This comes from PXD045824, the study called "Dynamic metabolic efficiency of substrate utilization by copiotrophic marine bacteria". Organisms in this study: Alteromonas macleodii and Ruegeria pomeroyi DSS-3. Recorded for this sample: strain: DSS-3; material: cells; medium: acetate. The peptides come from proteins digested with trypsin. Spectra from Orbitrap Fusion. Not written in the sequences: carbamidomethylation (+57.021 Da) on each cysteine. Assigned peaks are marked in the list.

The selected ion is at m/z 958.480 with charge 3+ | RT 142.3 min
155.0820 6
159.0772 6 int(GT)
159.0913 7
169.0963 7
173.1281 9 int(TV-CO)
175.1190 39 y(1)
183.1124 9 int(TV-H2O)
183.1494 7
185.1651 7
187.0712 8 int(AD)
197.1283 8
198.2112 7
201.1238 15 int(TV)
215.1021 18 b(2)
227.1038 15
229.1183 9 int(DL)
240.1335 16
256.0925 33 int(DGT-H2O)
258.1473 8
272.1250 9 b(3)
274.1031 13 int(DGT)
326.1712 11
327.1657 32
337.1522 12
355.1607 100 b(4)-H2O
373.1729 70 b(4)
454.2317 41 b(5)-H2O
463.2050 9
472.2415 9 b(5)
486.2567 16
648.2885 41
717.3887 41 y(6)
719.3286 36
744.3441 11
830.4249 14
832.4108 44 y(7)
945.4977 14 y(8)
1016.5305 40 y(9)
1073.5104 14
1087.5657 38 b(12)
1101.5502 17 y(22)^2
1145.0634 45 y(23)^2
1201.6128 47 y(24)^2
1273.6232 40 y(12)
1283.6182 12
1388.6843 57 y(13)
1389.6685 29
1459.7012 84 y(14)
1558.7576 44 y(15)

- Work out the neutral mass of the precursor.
  2872.418 Da, calculated as (m/z − 1.00728) × 3.

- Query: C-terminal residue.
  It is arginine (R).

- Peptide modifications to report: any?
  No, nothing to report.

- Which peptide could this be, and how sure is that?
  VDGTVISGASLSDLVADADAALDAEVKDR (very high, 99%)

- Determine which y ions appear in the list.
  y1, y6, y7, y8, y9, y12, y13, y14, y15, y22, y23 and y24.

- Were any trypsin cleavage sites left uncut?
  1, namely after K27.

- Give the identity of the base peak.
  For m/z 355.1607, the assignment is b(4)-H2O: the first 4 residues (VDGT), charge 1+ after loss of water.